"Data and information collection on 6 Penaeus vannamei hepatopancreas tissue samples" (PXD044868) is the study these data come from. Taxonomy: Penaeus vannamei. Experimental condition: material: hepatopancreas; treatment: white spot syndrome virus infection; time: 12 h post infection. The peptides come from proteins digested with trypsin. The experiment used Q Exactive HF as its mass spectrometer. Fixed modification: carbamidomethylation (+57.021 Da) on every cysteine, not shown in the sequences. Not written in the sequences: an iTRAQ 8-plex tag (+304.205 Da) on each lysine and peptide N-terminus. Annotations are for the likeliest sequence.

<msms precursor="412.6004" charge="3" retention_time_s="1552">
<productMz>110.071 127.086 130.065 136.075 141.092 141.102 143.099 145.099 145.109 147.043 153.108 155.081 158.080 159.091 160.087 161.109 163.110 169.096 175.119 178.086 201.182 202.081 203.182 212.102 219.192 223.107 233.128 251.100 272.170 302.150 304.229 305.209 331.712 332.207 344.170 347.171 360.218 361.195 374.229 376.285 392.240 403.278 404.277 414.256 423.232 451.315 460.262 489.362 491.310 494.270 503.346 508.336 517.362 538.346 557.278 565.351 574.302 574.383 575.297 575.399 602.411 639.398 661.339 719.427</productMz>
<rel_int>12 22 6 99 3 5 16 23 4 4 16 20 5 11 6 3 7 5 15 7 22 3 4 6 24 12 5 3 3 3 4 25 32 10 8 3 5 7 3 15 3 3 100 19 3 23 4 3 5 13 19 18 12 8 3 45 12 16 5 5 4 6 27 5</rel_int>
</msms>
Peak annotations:
ion	m/z
b1	404.277
y3	565.351
y4^2+	331.712
tag ion	305.209
y1	451.315
y2	508.336
b3	574.383
a1	376.285
b2	517.362
int GPG	212.102
y2-NH3	491.310
y5	719.427
y5^2+	360.218
a2	489.362
Potential peptides:
* VIGPGGK 99%
PTMs: only the fixed ones; Error: -5.3 ppm; Matched intensity: 37%; Bonds covered: 6 of 6; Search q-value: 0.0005; From protein: Putative filamin-A isoform X3 (C7M84_021887, A0A423U897); Position in protein: 372-378; Measured neutral mass: 1234.779 Da; Order not fixed by the main ion series: none